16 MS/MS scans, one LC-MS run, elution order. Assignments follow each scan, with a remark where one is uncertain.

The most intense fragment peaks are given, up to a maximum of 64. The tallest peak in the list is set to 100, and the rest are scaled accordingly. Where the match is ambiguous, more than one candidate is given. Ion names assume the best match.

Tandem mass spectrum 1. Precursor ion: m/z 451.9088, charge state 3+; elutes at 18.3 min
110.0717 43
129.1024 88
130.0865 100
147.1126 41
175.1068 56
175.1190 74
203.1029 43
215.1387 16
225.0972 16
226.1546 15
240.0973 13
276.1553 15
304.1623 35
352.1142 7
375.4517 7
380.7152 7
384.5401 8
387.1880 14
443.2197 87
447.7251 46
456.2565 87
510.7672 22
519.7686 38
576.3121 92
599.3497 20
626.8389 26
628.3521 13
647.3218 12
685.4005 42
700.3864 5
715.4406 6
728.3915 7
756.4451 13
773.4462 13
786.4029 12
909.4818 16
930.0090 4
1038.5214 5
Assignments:
  110.0717 H immonium
  175.1068 a2
  175.1190 y1
  203.1029 b2
  215.1387 internal TI
  225.0972 internal SH
  226.1546 internal KP
  456.2565 y4
  510.7672 y9-H2O²⁺
  519.7686 y9²⁺
  576.3121 y10²⁺
  626.8389 y11²⁺
  685.4005 y6
  909.4818 y8
  1038.5214 y9
Rank 1: TTIESHTKPSPR, probability 0.99

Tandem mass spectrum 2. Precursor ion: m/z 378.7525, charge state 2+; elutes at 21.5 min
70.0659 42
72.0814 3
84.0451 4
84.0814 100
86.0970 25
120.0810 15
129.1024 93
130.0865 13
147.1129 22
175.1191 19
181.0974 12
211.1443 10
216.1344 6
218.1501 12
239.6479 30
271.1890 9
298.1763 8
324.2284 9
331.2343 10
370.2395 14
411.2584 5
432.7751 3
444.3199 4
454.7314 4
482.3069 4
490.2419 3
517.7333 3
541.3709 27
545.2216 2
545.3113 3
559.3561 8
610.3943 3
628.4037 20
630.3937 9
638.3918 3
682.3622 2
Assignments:
  70.0659 P immonium
  84.0814 K-NH3 immonium
  86.0970 L/I immonium
  129.1024 y1-H2O
  130.0865 y1-NH3
  147.1129 y1
  216.1344 b2
  218.1501 y2
  271.1890 y5²⁺
  298.1763 internal SPL
  324.2284 internal PLL
  331.2343 y3
  370.2395 prec-NH3²⁺
  411.2584 internal SPLL
  444.3199 y4
  541.3709 y5
  610.3943 b6
  628.4037 y6
Rank 1: KSPLLAK, probability 0.99

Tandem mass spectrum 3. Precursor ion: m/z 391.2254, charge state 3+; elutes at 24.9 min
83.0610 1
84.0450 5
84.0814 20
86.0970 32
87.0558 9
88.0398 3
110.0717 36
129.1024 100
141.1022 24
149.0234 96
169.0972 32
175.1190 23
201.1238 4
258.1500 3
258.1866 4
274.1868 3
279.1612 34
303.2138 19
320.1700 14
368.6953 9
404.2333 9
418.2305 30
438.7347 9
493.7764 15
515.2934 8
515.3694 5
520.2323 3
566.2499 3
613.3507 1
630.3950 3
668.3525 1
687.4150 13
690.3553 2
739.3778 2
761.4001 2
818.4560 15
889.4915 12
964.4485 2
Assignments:
  84.0814 K-NH3 immonium
  86.0970 L/I immonium
  88.0398 D immonium
  129.1024 y1-H2O
  169.0972 b2-NH3
  258.1866 y4²⁺
  303.2138 y2
  493.7764 y9²⁺
  515.3694 y4
  630.3950 y5
  687.4150 y6
  818.4560 y7
  889.4915 y8
Rank 1: GKPAMGDVLRK, probability 0.99

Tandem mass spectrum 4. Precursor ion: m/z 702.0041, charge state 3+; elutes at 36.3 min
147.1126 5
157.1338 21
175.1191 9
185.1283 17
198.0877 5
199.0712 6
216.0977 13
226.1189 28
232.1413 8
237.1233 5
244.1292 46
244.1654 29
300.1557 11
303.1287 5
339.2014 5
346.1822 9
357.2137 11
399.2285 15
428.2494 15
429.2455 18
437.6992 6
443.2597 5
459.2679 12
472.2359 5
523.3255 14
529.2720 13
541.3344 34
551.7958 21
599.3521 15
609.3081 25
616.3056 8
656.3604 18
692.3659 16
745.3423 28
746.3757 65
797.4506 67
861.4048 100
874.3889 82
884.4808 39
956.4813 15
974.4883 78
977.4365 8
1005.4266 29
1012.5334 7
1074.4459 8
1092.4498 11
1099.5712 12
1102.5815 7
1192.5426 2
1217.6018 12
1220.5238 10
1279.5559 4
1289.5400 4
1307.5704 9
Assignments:
  147.1126 y1
  244.1654 y2
  303.1287 internal SQS
  399.2285 y8²⁺
  429.2455 y4
  437.6992 b8²⁺
  529.2720 b5
  599.3521 y6
  616.3056 b6
  745.3423 b7
  797.4506 y8
  874.3889 b8
  884.4808 y9
  977.4365 a9
  1005.4266 b9
  1012.5334 y10
  1074.4459 b10-H2O
  1092.4498 b10
  1099.5712 y11
  1220.5238 b11
  1289.5400 b12-H2O
Rank 1: RLSGDSEEMSQSPTGLGQPK, probability 0.99
Another precursor seems to contribute: ALDKLDGTEINGR/2 at m/z 701.37, with y1 175.1191, b2 185.1283, y2 232.1413, b3 300.1557, y3 346.1822, b4 428.2494, y4 459.2679, b5 541.3344, b6 656.3604, y7 746.3757, y8 861.4048, y9 974.4883, y10 1102.5815

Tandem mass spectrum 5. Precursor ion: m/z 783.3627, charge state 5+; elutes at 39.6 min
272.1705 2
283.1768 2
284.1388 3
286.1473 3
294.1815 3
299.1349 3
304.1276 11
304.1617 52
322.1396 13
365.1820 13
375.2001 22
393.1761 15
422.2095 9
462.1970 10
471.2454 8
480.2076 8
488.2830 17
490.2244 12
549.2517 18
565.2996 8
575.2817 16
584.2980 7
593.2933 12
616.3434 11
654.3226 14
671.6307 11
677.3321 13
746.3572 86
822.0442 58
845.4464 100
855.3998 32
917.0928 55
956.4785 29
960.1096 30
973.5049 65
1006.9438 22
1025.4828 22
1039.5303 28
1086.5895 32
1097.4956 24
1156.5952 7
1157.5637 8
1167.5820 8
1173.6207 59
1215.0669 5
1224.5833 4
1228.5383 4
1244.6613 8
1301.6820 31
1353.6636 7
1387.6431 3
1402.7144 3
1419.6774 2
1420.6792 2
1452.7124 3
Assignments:
  286.1473 y2-H2O
  304.1617 y2
  471.2454 b4
  490.2244 y4
  549.2517 y10²⁺
  671.6307 y17³⁺
  1006.9438 y17²⁺
  1097.4956 y10
  1228.5383 y11
Rank 1: DLLEHQQSHEGLKQEQPWEDKEMPTTNGHADER, probability 0.60; or none of these, probability 0.40

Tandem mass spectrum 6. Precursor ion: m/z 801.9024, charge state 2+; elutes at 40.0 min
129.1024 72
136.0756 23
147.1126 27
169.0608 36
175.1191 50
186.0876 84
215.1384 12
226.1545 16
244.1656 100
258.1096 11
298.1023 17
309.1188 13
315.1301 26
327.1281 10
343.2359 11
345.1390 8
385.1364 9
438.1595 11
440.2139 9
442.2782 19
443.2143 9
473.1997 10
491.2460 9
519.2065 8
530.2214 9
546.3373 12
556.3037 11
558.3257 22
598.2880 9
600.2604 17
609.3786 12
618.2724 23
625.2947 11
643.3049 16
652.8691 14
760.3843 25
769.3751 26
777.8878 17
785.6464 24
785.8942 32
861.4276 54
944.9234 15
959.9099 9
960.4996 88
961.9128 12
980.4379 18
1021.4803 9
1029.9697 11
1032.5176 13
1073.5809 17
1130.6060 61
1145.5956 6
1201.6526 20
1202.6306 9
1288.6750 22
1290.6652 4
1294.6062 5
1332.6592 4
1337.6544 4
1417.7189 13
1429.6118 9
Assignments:
  129.1024 y1-H2O
  147.1126 y1
  169.0608 b2-NH3
  186.0876 b2
  226.1545 y2-H2O
  244.1656 y2
  258.1096 internal QE
  298.1023 b3-NH3
  315.1301 b3
  327.1281 internal QES-H2O
  343.2359 y3
  345.1390 internal QES
  385.1364 b4-NH3
  473.1997 b5
  530.2214 b6
  558.3257 y6
  625.2947 b7-H2O
  643.3049 b7
  760.3843 y8
  861.4276 y9
  960.4996 y10
  1073.5809 y11
  1130.6060 y12
  1201.6526 y13
  1288.6750 y14
  1417.7189 y15
Rank 1: GQESAGIVTSDGSAVPK, probability 0.99

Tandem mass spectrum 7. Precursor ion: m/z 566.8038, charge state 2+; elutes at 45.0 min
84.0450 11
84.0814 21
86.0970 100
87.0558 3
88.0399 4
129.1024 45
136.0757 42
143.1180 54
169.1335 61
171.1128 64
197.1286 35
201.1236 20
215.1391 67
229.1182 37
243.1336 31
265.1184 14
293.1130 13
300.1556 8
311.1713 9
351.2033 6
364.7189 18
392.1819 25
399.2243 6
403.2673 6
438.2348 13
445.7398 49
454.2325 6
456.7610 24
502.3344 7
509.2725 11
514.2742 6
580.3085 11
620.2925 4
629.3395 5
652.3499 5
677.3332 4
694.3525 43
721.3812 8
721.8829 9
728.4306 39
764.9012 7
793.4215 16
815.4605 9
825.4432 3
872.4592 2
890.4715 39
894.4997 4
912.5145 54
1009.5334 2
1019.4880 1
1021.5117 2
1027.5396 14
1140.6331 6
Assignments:
  84.0450 E-H2O immonium
  84.0814 K-NH3 immonium
  86.0970 L/I immonium
  87.0558 N immonium
  129.1024 y1-H2O
  215.1391 a2
  243.1336 b2
  311.1713 internal PVN
  351.2033 y3
  438.2348 y4
  445.7398 y9²⁺
  509.2725 y5
  580.3085 y6
  694.3525 y7
  793.4215 y8
  872.4592 y9-H2O
  890.4715 y9
Rank 1: LEPVNAASFGK, probability 0.99

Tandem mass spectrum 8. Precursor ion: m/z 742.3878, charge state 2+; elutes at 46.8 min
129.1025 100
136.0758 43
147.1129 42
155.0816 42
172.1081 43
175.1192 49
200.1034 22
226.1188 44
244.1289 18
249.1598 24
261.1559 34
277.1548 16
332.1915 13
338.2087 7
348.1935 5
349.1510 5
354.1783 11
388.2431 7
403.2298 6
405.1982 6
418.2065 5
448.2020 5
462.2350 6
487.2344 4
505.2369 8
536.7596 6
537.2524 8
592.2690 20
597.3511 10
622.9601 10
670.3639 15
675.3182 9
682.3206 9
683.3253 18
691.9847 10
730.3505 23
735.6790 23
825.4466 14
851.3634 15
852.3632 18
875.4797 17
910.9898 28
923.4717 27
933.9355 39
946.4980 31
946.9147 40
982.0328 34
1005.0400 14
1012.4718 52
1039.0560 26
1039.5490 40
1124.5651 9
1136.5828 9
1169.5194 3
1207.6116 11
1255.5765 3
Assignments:
  136.0758 Y immonium
  175.1192 y1
  249.1598 a2
  277.1548 b2
  348.1935 b3
  462.2350 b4
  597.3511 y5
  923.4717 y7
  1136.5828 y9
  1207.6116 y10
Rank 1: LYANVYYHITAR, probability 0.99

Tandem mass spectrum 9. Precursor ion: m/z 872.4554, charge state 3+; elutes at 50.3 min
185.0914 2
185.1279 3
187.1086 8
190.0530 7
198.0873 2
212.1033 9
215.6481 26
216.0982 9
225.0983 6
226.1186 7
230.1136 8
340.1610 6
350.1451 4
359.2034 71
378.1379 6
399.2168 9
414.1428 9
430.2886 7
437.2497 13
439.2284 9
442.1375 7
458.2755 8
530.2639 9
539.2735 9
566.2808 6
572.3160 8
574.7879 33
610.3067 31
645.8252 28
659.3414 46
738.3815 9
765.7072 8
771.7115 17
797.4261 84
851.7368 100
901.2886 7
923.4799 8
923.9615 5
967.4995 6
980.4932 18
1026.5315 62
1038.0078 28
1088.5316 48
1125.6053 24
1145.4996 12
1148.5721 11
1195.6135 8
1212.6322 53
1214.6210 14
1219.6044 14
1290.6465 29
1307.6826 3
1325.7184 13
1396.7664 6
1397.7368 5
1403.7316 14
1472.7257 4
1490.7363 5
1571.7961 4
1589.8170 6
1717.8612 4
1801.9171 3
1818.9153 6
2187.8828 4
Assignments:
  185.0914 internal PS
  185.1279 internal AI
  187.1086 b2
  198.0873 internal SQ-H2O
  212.1033 internal QT-H2O
  216.0982 internal SQ
  226.1186 internal PQ
  230.1136 internal QT
  340.1610 internal PQN
  359.2034 y3
  399.2168 y7²⁺
  437.2497 b4
  439.2284 internal PQNV
  458.2755 y4
  530.2639 b11-H2O²⁺
  539.2735 b11²⁺
  566.2808 b12-NH3²⁺
  572.3160 y5
  574.7879 b12²⁺
  610.3067 b13²⁺
  645.8252 b14²⁺
  797.4261 y7
  1026.5315 y9
  1125.6053 y10
  1148.5721 b12
  1195.6135 y11-NH3
  1212.6322 y11
  1219.6044 b13
  1290.6465 b14
  1325.7184 y12
  1396.7664 y13
  1403.7316 b15
  1571.7961 b17-H2O
  1589.8170 b17
  1801.9171 b19-NH3
  1818.9153 b19
Rank 1: SVLHPPGSSSQAAAISVQTPQNVPSR, probability 0.99

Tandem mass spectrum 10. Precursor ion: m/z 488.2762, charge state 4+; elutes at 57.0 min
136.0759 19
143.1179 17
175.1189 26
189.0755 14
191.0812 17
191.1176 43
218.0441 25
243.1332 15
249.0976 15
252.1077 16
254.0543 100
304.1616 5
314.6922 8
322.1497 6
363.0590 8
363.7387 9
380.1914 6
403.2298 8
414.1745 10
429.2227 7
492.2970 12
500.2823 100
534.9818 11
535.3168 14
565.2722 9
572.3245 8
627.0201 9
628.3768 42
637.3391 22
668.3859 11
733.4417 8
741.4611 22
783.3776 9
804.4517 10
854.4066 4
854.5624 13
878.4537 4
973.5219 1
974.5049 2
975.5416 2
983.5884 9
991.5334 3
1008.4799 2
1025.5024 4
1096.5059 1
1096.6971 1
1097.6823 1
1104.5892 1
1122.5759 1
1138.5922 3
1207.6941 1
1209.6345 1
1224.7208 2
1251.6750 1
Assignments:
  175.1189 y1
  191.1176 a2
  243.1332 internal LE
  304.1616 y2
  314.6922 y5²⁺
  380.1914 internal EHL
  403.2298 y3
  414.1745 internal FEH
  492.2970 y8²⁺
  500.2823 y4
  534.9818 y13³⁺
  535.3168 y13³⁺ 13C
  627.0201 y15³⁺
  628.3768 y5
  668.3859 y11-NH3²⁺
  733.4417 y12²⁺
  741.4611 y6
  975.5416 prec²⁺
  983.5884 y8
  1207.6941 y10-NH3
  1209.6345 b10
  1224.7208 y10
Rank 1: AFEHLQQLELIKPVER, probability 0.99

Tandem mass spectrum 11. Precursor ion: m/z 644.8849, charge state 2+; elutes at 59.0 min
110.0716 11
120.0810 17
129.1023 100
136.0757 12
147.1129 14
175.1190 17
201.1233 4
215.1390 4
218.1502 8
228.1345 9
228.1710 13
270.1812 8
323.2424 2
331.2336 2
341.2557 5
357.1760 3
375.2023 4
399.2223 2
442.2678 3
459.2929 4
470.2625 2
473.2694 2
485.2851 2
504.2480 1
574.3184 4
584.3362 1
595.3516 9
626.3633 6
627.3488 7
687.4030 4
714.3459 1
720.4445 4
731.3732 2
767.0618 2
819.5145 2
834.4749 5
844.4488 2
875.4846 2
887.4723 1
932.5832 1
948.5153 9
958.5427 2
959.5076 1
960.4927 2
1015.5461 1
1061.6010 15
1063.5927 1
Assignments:
  120.0810 F immonium
  129.1023 y1-H2O
  147.1129 y1
  201.1233 y2-NH3
  218.1502 y2
  228.1710 b2
  323.2424 b3-H2O
  331.2336 y3
  341.2557 b3
  357.1760 internal LDQ
  375.2023 internal LNF
  442.2678 y4-NH3
  459.2929 y4
  470.2625 internal LDQI
  504.2480 internal FLDQ
  574.3184 y5
  595.3516 y10²⁺
  687.4030 y6
  834.4749 y7
  948.5153 y8
  958.5427 b8
  1061.6010 y9
Rank 1: VKLNFLDQIAK, probability 0.99

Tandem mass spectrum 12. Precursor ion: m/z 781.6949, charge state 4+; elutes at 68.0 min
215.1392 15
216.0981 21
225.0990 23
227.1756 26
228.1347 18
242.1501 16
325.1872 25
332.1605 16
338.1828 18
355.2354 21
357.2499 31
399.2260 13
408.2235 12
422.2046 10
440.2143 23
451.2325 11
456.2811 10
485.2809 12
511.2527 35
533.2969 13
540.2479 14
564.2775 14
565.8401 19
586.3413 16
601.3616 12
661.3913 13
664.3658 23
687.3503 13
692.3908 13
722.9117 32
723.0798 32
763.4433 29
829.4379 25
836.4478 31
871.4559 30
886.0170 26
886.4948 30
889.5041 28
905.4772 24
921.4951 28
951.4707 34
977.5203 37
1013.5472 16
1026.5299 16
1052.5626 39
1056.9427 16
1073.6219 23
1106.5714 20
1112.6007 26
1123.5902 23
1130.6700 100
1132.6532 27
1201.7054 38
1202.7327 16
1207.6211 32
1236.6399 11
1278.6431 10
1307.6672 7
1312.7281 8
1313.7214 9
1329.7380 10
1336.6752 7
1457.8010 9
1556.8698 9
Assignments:
  227.1756 b2
  325.1872 internal PVQ
  355.2354 b3
  357.2499 y3
  456.2811 b4
  565.8401 y10²⁺
  601.3616 y11²⁺
  829.4379 b8
  886.0170 y16²⁺
  1130.6700 y10
  1201.7054 y11
  1236.6399 b12-H2O
  1312.7281 y12-NH3
  1313.7214 y12-NH3 13C
  1329.7380 y12
  1457.8010 y13
  1556.8698 y14
Rank 1: IIQTSQGTPVQTVTIVQQAPLGQHQLPIK, probability 0.90

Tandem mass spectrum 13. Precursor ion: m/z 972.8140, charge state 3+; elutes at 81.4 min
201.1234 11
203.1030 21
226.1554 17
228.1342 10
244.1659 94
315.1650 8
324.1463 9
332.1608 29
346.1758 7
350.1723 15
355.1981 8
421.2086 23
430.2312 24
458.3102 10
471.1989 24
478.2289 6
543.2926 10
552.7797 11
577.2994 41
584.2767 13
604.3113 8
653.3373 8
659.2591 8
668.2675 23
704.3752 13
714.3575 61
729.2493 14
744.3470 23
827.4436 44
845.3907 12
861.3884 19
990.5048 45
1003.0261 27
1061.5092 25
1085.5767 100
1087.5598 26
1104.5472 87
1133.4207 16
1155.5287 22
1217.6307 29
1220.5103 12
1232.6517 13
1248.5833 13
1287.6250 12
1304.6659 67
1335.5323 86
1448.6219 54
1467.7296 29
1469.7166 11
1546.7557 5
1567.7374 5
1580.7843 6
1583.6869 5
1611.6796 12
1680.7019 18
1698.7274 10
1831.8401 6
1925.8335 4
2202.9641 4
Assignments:
  458.3102 y4
  543.2926 y10²⁺
  604.3113 b11²⁺
  704.3752 y6
  1085.5767 y10
  1232.6517 y11
  1304.6659 y23²⁺
  1546.7557 y14
  1831.8401 b16
Rank 1: GHNCPKPVLNFYEANFPANVMDVIAR, probability 0.90
Another precursor seems to contribute: TTFAWHTEDMDLYSINYLHFGEPK/3 at m/z 972.45, with b2 203.1030, y2 244.1659, b3 350.1723, b4 421.2086, y4 430.2312, y5 577.2994, y6 714.3575, b6 744.3470, y7 827.4436, b7 845.3907, y8 990.5048, y9 1104.5472, y10 1217.6307, b10 1220.5103, b11 1335.5323, b12 1448.6219, y12 1467.7296, b13 1611.6796, b16 1925.8335

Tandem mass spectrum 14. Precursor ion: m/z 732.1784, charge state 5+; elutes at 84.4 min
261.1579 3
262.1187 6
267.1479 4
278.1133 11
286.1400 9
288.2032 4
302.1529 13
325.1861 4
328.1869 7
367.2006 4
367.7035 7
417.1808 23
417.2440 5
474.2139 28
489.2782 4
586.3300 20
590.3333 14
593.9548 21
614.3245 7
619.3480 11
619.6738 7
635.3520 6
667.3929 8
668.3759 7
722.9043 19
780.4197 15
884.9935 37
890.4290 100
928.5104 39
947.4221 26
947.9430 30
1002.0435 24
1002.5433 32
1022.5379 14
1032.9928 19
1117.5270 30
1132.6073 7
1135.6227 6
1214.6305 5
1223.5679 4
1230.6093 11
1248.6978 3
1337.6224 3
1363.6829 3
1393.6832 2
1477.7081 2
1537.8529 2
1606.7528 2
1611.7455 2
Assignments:
  325.1861 internal PLN
  590.3333 y16³⁺
  614.3245 y6
  619.3480 y17³⁺
  722.9043 y13²⁺
  884.9935 y16²⁺
  928.5104 y17²⁺
  1002.0435 y18²⁺
  1002.5433 y18²⁺ 13C
  1117.5270 b10
  1132.6073 y20²⁺
  1230.6093 b11
  1393.6832 b12
Rank 1: GLPYRATENDIYNFFSPLNPVRVHIEIGPDGR, probability 0.90

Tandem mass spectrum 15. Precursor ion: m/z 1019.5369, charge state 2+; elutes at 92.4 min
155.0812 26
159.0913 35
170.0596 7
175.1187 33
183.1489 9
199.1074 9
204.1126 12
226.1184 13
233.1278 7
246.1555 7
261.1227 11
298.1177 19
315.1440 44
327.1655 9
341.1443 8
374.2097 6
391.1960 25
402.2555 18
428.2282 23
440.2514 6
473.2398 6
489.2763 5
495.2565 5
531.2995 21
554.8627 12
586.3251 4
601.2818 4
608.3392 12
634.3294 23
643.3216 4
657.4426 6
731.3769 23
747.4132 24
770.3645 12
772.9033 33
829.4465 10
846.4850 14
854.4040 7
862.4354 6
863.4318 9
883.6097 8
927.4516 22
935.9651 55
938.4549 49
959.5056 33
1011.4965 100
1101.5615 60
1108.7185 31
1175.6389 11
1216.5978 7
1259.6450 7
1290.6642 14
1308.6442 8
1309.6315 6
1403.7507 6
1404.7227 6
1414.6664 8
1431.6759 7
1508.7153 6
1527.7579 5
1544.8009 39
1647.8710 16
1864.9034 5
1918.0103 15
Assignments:
  175.1187 y1
  391.1960 b3
  473.2398 internal DPFL
  586.3251 internal PFLDL
  634.3294 y5
  731.3769 b6-NH3
  747.4132 y6
  862.4354 y7
  863.4318 b7
  1175.6389 y10
  1290.6642 y11
  1403.7507 y12
  1647.8710 y14
Rank 1: KFDPFLDLSLDIPSQFR, probability 0.99

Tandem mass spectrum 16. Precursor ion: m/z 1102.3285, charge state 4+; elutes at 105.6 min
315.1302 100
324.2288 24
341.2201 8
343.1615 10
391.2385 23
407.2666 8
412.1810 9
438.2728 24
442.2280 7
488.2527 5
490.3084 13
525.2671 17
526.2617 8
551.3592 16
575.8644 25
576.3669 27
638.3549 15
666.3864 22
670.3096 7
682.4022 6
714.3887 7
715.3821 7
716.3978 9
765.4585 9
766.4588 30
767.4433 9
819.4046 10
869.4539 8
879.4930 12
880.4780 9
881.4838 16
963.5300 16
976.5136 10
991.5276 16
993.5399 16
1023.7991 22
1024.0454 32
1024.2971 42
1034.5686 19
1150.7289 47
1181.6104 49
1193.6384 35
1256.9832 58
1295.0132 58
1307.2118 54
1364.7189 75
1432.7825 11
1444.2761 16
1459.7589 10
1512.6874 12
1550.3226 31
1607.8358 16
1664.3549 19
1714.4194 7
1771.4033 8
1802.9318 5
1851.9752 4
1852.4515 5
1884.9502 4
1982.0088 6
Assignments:
  315.1302 b3
  324.2288 internal PLI
  341.2201 internal LIN
  343.1615 internal NLD
  391.2385 y3
  412.1810 b4
  438.2728 internal PLIN
  442.2280 internal NLDV
  488.2527 internal PDFK
  490.3084 y4
  525.2671 b5
  638.3549 b6
  766.4588 y6
  881.4838 y7
  991.5276 y16-NH3²⁺
  1023.7991 y36⁴⁺
  1024.0454 y36⁴⁺ 13C
  1024.2971 y36⁴⁺ 13C2
  1193.6384 b11
  1256.9832 y33³⁺
  1364.7189 y36³⁺
  1444.2761 y25²⁺
  1550.3226 y27²⁺
  1664.3549 y29²⁺
  1771.4033 y31²⁺
  1884.9502 y33²⁺
Rank 1: NAEPLINLDVNNPDFKAGVMALANLLQIQRHDDYLVMLK, probability 0.90

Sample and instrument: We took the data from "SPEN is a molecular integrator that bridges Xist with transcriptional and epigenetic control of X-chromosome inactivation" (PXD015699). Species: Mus musculus. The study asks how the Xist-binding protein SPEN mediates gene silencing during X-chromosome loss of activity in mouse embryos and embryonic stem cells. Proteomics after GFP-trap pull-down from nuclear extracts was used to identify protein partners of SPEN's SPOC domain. Conditions of this sample: material: nuclear extract; extract: GFP-trap immunoprecipitate. The protein sample was treated with trypsin for digestion. Setup: Q Exactive HF-X, HCD.